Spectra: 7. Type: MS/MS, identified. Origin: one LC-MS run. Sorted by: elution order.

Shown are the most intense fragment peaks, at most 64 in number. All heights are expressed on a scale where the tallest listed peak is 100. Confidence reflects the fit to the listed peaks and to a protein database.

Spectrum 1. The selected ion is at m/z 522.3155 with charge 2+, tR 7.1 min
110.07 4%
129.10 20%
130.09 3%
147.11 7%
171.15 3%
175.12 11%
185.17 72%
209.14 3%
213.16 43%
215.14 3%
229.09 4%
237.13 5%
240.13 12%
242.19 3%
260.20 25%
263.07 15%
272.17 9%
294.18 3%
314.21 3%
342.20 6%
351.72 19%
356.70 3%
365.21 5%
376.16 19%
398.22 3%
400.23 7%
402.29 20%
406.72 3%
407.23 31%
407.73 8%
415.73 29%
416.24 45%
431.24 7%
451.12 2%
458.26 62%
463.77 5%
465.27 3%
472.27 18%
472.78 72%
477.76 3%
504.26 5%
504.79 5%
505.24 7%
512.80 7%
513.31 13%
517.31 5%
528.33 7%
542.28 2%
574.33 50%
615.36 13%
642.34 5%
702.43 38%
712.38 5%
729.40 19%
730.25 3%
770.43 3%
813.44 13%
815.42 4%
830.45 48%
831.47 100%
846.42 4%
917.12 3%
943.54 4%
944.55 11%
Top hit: VLEKGDKVR, 99%
Ion assignments:
110.07 4% (unassigned)
129.10 20% (unassigned)
130.09 3% (unassigned)
147.11 7% (unassigned)
171.15 3% (unassigned)
175.12 11% (y1)
185.17 72% (a2)
209.14 3% (unassigned)
213.16 43% (b2)
215.14 3% (unassigned)
229.09 4% (unassigned)
237.13 5% (unassigned)
240.13 12% (unassigned)
242.19 3% (unassigned)
260.20 25% (unassigned)
263.07 15% (unassigned)
272.17 9% (unassigned)
294.18 3% (unassigned)
314.21 3% (a3)
342.20 6% (b3)
351.72 19% (y6^2+)
356.70 3% (unassigned)
365.21 5% (unassigned)
376.16 19% (unassigned)
398.22 3% (unassigned)
400.23 7% (unassigned)
402.29 20% (y3)
406.72 3% (unassigned)
407.23 31% (y7-H2O^2+)
407.73 8% (y7-NH3^2+)
415.73 29% (unassigned)
416.24 45% (y7^2+)
431.24 7% (unassigned)
451.12 2% (unassigned)
458.26 62% (unassigned)
463.77 5% (y8-H2O^2+)
465.27 3% (unassigned)
472.27 18% (unassigned)
472.78 72% (y8^2+)
477.76 3% (unassigned)
504.26 5% (unassigned)
504.79 5% (unassigned)
505.24 7% (unassigned)
512.80 7% (unassigned)
513.31 13% (parent-H2O^2+)
517.31 5% (y4)
528.33 7% (unassigned)
542.28 2% (unassigned)
574.33 50% (y5)
615.36 13% (unassigned)
642.34 5% (b6)
702.43 38% (y6)
712.38 5% (unassigned)
729.40 19% (unassigned)
730.25 3% (unassigned)
770.43 3% (b7)
813.44 13% (unassigned)
815.42 4% (unassigned)
830.45 48% (unassigned)
831.47 100% (y7)
846.42 4% (unassigned)
917.12 3% (unassigned)
943.54 4% (unassigned)
944.55 11% (y8)
Probably co-isolated: VLTNSKQPR, charge 2, m/z 521.81; its peaks: 272.17: y2 | 400.23: y3 | 528.33: y4 | 729.40: y6 | 830.45: y7

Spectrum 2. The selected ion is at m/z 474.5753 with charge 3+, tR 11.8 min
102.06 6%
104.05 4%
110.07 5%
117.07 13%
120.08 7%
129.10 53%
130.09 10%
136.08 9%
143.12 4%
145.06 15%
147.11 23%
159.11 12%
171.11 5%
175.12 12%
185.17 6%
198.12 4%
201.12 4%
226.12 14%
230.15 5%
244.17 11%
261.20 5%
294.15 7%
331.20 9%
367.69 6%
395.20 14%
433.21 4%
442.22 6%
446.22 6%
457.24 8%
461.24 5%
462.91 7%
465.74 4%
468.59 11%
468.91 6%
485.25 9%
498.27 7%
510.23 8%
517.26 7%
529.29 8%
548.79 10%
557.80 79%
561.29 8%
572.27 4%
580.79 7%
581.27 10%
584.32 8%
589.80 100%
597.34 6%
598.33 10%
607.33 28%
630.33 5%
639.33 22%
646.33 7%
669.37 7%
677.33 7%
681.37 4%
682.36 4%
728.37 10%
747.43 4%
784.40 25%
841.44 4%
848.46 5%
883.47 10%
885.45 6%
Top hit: GSVGVRGDIADTM(ox)K, 99%
Ion assignments:
102.06 6% (unassigned)
104.05 4% (M immonium)
110.07 5% (unassigned)
117.07 13% (a2)
120.08 7% (unassigned)
129.10 53% (y1-H2O)
130.09 10% (y1-NH3)
136.08 9% (unassigned)
143.12 4% (unassigned)
145.06 15% (b2)
147.11 23% (y1)
159.11 12% (unassigned)
171.11 5% (unassigned)
175.12 12% (unassigned)
185.17 6% (unassigned)
198.12 4% (unassigned)
201.12 4% (unassigned)
226.12 14% (b3-H2O)
230.15 5% (y2-CH4SO)
244.17 11% (unassigned)
261.20 5% (unassigned)
294.15 7% (y2)
331.20 9% (y3-CH4SO)
367.69 6% (unassigned)
395.20 14% (y3)
433.21 4% (unassigned)
442.22 6% (unassigned)
446.22 6% (y4-CH4SO)
457.24 8% (unassigned)
461.24 5% (unassigned)
462.91 7% (unassigned)
465.74 4% (unassigned)
468.59 11% (unassigned)
468.91 6% (unassigned)
485.25 9% (unassigned)
498.27 7% (unassigned)
510.23 8% (y4)
517.26 7% (unassigned)
529.29 8% (y10-CH4SO^2+)
548.79 10% (unassigned)
557.80 79% (y11-CH4SO^2+)
561.29 8% (y10^2+)
572.27 4% (unassigned)
580.79 7% (y11-H2O^2+)
581.27 10% (y5)
584.32 8% (unassigned)
589.80 100% (y11^2+)
597.34 6% (unassigned)
598.33 10% (unassigned)
607.33 28% (y12-CH4SO^2+)
630.33 5% (y12-H2O^2+)
639.33 22% (y12^2+)
646.33 7% (unassigned)
669.37 7% (unassigned)
677.33 7% (y6-NH3)
681.37 4% (unassigned)
682.36 4% (unassigned)
728.37 10% (b8)
747.43 4% (unassigned)
784.40 25% (unassigned)
841.44 4% (b9)
848.46 5% (unassigned)
883.47 10% (unassigned)
885.45 6% (unassigned)

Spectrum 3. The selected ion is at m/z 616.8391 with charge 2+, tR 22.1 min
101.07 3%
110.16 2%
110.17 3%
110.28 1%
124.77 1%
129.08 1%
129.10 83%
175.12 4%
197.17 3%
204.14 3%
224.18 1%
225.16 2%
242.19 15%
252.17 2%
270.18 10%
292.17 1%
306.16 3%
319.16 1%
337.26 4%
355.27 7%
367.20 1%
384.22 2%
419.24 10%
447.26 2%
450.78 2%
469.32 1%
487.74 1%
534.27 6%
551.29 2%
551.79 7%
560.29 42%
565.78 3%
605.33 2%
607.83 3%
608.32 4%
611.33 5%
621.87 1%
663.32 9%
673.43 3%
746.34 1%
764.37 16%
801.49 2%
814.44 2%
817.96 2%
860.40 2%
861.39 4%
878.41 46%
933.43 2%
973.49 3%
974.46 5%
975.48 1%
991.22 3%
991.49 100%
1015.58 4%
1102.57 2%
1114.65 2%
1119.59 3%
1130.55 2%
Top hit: IKLNTEDIMR, 99%
Ion assignments:
101.07 3% (unassigned)
110.16 2% (unassigned)
110.17 3% (unassigned)
110.28 1% (unassigned)
124.77 1% (unassigned)
129.08 1% (unassigned)
129.10 83% (unassigned)
175.12 4% (y1)
197.17 3% (unassigned)
204.14 3% (unassigned)
224.18 1% (b2-H2O)
225.16 2% (b2-NH3)
242.19 15% (b2)
252.17 2% (unassigned)
270.18 10% (unassigned)
292.17 1% (unassigned)
306.16 3% (y2)
319.16 1% (unassigned)
337.26 4% (b3-H2O)
355.27 7% (b3)
367.20 1% (unassigned)
384.22 2% (unassigned)
419.24 10% (y3)
447.26 2% (unassigned)
450.78 2% (unassigned)
469.32 1% (b4)
487.74 1% (y8-NH3^2+)
534.27 6% (y4)
551.29 2% (y9-H2O^2+)
551.79 7% (y9-NH3^2+)
560.29 42% (y9^2+)
565.78 3% (unassigned)
605.33 2% (unassigned)
607.83 3% (parent-H2O^2+)
608.32 4% (parent-NH3^2+)
611.33 5% (unassigned)
621.87 1% (unassigned)
663.32 9% (y5)
673.43 3% (unassigned)
746.34 1% (y6-H2O)
764.37 16% (y6)
801.49 2% (unassigned)
814.44 2% (b7)
817.96 2% (unassigned)
860.40 2% (y7-H2O)
861.39 4% (y7-NH3)
878.41 46% (y7)
933.43 2% (unassigned)
973.49 3% (y8-H2O)
974.46 5% (y8-NH3)
975.48 1% (unassigned)
991.22 3% (unassigned)
991.49 100% (y8)
1015.58 4% (unassigned)
1102.57 2% (y9-NH3)
1114.65 2% (unassigned)
1119.59 3% (y9)
1130.55 2% (unassigned)
Probably co-isolated: QSGTAYKVDVQLLKDGK, charge 3, m/z 617.34; its peaks: 204.14: y2 | 319.16: y3 | 447.26: y4 | 673.43: y6 | 1015.58: y9 | 1114.65: y10

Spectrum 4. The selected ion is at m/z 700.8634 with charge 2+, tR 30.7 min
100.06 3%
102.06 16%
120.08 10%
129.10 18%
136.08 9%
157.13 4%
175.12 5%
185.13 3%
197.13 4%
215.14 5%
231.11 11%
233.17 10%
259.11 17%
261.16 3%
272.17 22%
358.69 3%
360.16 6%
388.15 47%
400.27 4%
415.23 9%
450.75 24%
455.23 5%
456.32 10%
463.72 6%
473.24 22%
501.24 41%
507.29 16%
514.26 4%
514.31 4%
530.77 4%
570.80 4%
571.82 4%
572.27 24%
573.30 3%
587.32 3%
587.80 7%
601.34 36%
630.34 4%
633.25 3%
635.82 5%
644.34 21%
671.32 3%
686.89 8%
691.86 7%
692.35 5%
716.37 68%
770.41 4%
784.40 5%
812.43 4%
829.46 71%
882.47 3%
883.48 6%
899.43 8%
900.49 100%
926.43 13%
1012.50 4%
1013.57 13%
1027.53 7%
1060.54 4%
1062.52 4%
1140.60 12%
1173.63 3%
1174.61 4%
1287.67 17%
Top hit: (pyro)-QFEIALDSNKPR, 99%
Ion assignments:
100.06 3% (unassigned)
102.06 16% (E immonium)
120.08 10% (F immonium)
129.10 18% (unassigned)
136.08 9% (unassigned)
157.13 4% (internal-IA-CO)
175.12 5% (y1)
185.13 3% (internal-IA)
197.13 4% (unassigned)
215.14 5% (unassigned)
231.11 11% (a2)
233.17 10% (unassigned)
259.11 17% (b2)
261.16 3% (unassigned)
272.17 22% (y2)
358.69 3% (y6^2+)
360.16 6% (a3)
388.15 47% (b3)
400.27 4% (y3)
415.23 9% (y7^2+)
450.75 24% (y8^2+)
455.23 5% (unassigned)
456.32 10% (unassigned)
463.72 6% (unassigned)
473.24 22% (a4)
501.24 41% (b4)
507.29 16% (y9^2+)
514.26 4% (unassigned)
514.31 4% (y4)
530.77 4% (unassigned)
570.80 4% (unassigned)
571.82 4% (y10^2+)
572.27 24% (b5)
573.30 3% (unassigned)
587.32 3% (unassigned)
587.80 7% (unassigned)
601.34 36% (y5)
630.34 4% (unassigned)
633.25 3% (unassigned)
635.82 5% (unassigned)
644.34 21% (unassigned)
671.32 3% (unassigned)
686.89 8% (unassigned)
691.86 7% (parent-H2O^2+)
692.35 5% (parent-NH3^2+)
716.37 68% (y6)
770.41 4% (unassigned)
784.40 5% (unassigned)
812.43 4% (y7-NH3)
829.46 71% (y7)
882.47 3% (y8-H2O)
883.48 6% (unassigned)
899.43 8% (unassigned)
900.49 100% (y8)
926.43 13% (unassigned)
1012.50 4% (unassigned)
1013.57 13% (y9)
1027.53 7% (unassigned)
1060.54 4% (unassigned)
1062.52 4% (unassigned)
1140.60 12% (unassigned)
1173.63 3% (unassigned)
1174.61 4% (unassigned)
1287.67 17% (unassigned)

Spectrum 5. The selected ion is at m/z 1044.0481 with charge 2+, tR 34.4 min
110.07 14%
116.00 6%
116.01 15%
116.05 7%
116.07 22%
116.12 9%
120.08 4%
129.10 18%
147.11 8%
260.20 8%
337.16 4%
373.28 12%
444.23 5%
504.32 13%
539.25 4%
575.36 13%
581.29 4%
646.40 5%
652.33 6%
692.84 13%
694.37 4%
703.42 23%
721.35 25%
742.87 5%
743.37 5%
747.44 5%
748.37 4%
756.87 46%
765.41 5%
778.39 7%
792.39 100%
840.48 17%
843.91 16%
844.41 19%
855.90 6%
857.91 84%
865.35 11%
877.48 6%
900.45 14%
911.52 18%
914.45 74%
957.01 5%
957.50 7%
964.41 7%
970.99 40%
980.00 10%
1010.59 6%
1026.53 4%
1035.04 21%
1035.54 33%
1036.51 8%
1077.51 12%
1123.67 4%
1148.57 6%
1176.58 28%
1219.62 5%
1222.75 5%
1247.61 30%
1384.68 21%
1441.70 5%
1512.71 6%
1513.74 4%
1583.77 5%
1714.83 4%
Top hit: FGEMERDVLVAHGAAMLLK, 99%
Ion assignments:
110.07 14% (H immonium)
116.00 6% (unassigned)
116.01 15% (unassigned)
116.05 7% (unassigned)
116.07 22% (unassigned)
116.12 9% (unassigned)
120.08 4% (F immonium)
129.10 18% (y1-H2O)
147.11 8% (y1)
260.20 8% (y2)
337.16 4% (internal-AHGA)
373.28 12% (y3)
444.23 5% (unassigned)
504.32 13% (y4)
539.25 4% (unassigned)
575.36 13% (y5)
581.29 4% (unassigned)
646.40 5% (y6)
652.33 6% (unassigned)
692.84 13% (b12^2+)
694.37 4% (unassigned)
703.42 23% (y7)
721.35 25% (b13^2+)
742.87 5% (unassigned)
743.37 5% (unassigned)
747.44 5% (y14^2+)
748.37 4% (unassigned)
756.87 46% (b14^2+)
765.41 5% (unassigned)
778.39 7% (unassigned)
792.39 100% (b15^2+)
840.48 17% (y8)
843.91 16% (unassigned)
844.41 19% (unassigned)
855.90 6% (unassigned)
857.91 84% (b16^2+)
865.35 11% (b7)
877.48 6% (y16^2+)
900.45 14% (unassigned)
911.52 18% (y9)
914.45 74% (b17^2+)
957.01 5% (unassigned)
957.50 7% (unassigned)
964.41 7% (b8)
970.99 40% (b18^2+)
980.00 10% (unassigned)
1010.59 6% (y10)
1026.53 4% (unassigned)
1035.04 21% (parent-H2O^2+)
1035.54 33% (parent-NH3^2+)
1036.51 8% (unassigned)
1077.51 12% (b9)
1123.67 4% (y11)
1148.57 6% (a10)
1176.58 28% (b10)
1219.62 5% (a11)
1222.75 5% (y12)
1247.61 30% (b11)
1384.68 21% (b12)
1441.70 5% (b13)
1512.71 6% (unassigned)
1513.74 4% (unassigned)
1583.77 5% (b15)
1714.83 4% (b16)

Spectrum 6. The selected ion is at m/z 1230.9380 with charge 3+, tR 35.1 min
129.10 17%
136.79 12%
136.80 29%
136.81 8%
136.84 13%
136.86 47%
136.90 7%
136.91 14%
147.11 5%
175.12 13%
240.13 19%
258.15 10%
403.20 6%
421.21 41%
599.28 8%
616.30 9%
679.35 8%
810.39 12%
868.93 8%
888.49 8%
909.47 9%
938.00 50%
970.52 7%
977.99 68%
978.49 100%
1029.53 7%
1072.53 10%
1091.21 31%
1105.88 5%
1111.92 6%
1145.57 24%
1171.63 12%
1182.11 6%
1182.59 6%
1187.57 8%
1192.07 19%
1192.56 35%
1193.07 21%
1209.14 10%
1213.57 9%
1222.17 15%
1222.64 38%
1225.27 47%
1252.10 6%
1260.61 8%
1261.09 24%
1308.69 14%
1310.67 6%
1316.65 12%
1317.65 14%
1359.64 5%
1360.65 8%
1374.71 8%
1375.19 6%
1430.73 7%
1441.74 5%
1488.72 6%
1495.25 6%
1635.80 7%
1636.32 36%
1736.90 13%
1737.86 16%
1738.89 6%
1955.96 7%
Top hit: EKYPNAELLIHPESDPKLQETADYVMSTGGMVK, 90%
Ion assignments:
129.10 17% (y1-H2O)
136.79 12% (unassigned)
136.80 29% (unassigned)
136.81 8% (unassigned)
136.84 13% (unassigned)
136.86 47% (unassigned)
136.90 7% (unassigned)
136.91 14% (unassigned)
147.11 5% (y1)
175.12 13% (unassigned)
240.13 19% (b2-H2O)
258.15 10% (b2)
403.20 6% (b3-H2O)
421.21 41% (b3)
599.28 8% (unassigned)
616.30 9% (unassigned)
679.35 8% (y7)
810.39 12% (y8)
868.93 8% (b15^2+)
888.49 8% (unassigned)
909.47 9% (y9)
938.00 50% (unassigned)
970.52 7% (unassigned)
977.99 68% (y18^2+)
978.49 100% (y18^2+ iso1)
1029.53 7% (b18-NH3^2+)
1072.53 10% (y10)
1091.21 31% (unassigned)
1105.88 5% (unassigned)
1111.92 6% (unassigned)
1145.57 24% (unassigned)
1171.63 12% (b10)
1182.11 6% (unassigned)
1182.59 6% (unassigned)
1187.57 8% (unassigned)
1192.07 19% (y22^2+)
1192.56 35% (unassigned)
1193.07 21% (unassigned)
1209.14 10% (unassigned)
1213.57 9% (unassigned)
1222.17 15% (unassigned)
1222.64 38% (unassigned)
1225.27 47% (parent-NH3^3+)
1252.10 6% (unassigned)
1260.61 8% (y23^2+)
1261.09 24% (unassigned)
1308.69 14% (b11)
1310.67 6% (unassigned)
1316.65 12% (unassigned)
1317.65 14% (unassigned)
1359.64 5% (y13)
1360.65 8% (y13 iso1)
1374.71 8% (unassigned)
1375.19 6% (unassigned)
1430.73 7% (unassigned)
1441.74 5% (unassigned)
1488.72 6% (unassigned)
1495.25 6% (unassigned)
1635.80 7% (y30^2+)
1636.32 36% (unassigned)
1736.90 13% (unassigned)
1737.86 16% (unassigned)
1738.89 6% (unassigned)
1955.96 7% (unassigned)

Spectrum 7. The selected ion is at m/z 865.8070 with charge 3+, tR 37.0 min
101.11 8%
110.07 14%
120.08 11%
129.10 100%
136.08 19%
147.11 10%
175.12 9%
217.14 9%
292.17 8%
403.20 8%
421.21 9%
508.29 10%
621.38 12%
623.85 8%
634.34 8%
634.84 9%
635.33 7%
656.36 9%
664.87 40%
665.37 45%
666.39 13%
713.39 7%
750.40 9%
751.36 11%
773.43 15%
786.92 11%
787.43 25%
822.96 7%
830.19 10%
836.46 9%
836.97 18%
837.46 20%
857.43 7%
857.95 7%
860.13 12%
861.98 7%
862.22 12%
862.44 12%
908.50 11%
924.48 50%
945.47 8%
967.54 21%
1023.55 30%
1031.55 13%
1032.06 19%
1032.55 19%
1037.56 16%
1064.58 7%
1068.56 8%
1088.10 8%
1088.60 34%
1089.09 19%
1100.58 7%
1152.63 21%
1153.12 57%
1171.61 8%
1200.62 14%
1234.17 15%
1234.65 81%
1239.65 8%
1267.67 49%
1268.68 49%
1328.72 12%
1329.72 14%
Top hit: KYEIEIRPAIDPFVSSELGIYR, 99%
Ion assignments:
101.11 8% (a1)
110.07 14% (unassigned)
120.08 11% (F immonium)
129.10 100% (unassigned)
136.08 19% (Y immonium)
147.11 10% (unassigned)
175.12 9% (y1)
217.14 9% (unassigned)
292.17 8% (b2)
403.20 8% (b3-H2O)
421.21 9% (b3)
508.29 10% (y4)
621.38 12% (y5)
623.85 8% (unassigned)
634.34 8% (y11^2+)
634.84 9% (y11^2+ iso1)
635.33 7% (unassigned)
656.36 9% (b11-NH3^2+)
664.87 40% (b11^2+)
665.37 45% (b11^2+ iso1)
666.39 13% (unassigned)
713.39 7% (b12^2+)
750.40 9% (y6)
751.36 11% (unassigned)
773.43 15% (unassigned)
786.92 11% (b13^2+)
787.43 25% (unassigned)
822.96 7% (unassigned)
830.19 10% (unassigned)
836.46 9% (b14^2+)
836.97 18% (unassigned)
837.46 20% (y7)
857.43 7% (unassigned)
857.95 7% (unassigned)
860.13 12% (parent-NH3^3+)
861.98 7% (unassigned)
862.22 12% (unassigned)
862.44 12% (unassigned)
908.50 11% (unassigned)
924.48 50% (y8)
945.47 8% (unassigned)
967.54 21% (unassigned)
1023.55 30% (y9)
1031.55 13% (y18^2+)
1032.06 19% (y18^2+ iso1)
1032.55 19% (unassigned)
1037.56 16% (unassigned)
1064.58 7% (unassigned)
1068.56 8% (unassigned)
1088.10 8% (y19^2+)
1088.60 34% (unassigned)
1089.09 19% (unassigned)
1100.58 7% (unassigned)
1152.63 21% (y20^2+)
1153.12 57% (unassigned)
1171.61 8% (unassigned)
1200.62 14% (unassigned)
1234.17 15% (y21^2+)
1234.65 81% (unassigned)
1239.65 8% (unassigned)
1267.67 49% (y11)
1268.68 49% (y11 iso1)
1328.72 12% (b11)
1329.72 14% (b11 iso1)

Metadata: The study's record names Nitratidesulfovibrio vulgaris str. Hildenborough and Methanococcus maripaludis S2. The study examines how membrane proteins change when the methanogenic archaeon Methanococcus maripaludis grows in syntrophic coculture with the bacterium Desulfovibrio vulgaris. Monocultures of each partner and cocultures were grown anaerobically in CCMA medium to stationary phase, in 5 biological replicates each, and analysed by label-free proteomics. Experimental condition: treatment: monoculture; material: whole cells; medium: CCMA medium, anaerobic, 37 °C; time: stationary phase. Protein digestion was performed with trypsin. The mass spectrometer used was Orbitrap Exploris 480, with HCD as the fragmentation method.